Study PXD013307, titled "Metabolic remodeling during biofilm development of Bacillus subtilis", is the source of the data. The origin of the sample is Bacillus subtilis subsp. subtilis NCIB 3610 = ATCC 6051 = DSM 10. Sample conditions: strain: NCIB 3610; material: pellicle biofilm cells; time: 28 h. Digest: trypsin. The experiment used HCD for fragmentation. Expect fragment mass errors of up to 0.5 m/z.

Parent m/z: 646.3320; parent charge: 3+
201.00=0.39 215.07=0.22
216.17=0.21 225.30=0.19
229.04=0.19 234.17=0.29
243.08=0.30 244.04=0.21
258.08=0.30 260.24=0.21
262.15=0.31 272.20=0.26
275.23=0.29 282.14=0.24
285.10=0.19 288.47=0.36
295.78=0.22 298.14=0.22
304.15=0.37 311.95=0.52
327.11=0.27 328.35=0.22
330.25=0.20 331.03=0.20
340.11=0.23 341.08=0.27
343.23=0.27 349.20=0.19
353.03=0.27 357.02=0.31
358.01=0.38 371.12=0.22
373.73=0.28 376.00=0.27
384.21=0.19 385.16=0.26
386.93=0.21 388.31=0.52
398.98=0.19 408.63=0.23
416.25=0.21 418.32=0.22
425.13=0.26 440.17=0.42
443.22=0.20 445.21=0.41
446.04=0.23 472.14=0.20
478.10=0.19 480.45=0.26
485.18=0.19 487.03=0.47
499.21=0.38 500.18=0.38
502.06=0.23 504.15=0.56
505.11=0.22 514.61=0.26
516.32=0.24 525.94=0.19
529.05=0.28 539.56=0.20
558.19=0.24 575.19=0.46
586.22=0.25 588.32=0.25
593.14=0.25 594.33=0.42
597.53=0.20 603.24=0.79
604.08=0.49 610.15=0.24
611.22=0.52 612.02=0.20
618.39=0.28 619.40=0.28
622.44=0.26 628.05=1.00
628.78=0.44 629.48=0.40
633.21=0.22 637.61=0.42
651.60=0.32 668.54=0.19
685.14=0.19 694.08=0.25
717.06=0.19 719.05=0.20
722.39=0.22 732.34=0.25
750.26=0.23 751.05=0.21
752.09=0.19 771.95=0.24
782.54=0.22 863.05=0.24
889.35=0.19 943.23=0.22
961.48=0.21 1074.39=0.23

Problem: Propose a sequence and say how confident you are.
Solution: KIDM[Oxidation]VM[Oxidation]INNNNTELKK
Confidence: confident
Next best: none

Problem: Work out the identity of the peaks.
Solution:
  603.24 b5 or b10^2
  504.15 b4
  388.31 y3
  594.33 y10^2
  357.02 b3
  275.23 y2
  618.39 y5
  732.34 y6
  1074.39 y9
  340.11 b3-NH3
  750.26 b6
  505.11 b4 13C

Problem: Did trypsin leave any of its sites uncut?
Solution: Cleavage did not occur after K1 and K15; the total is 2.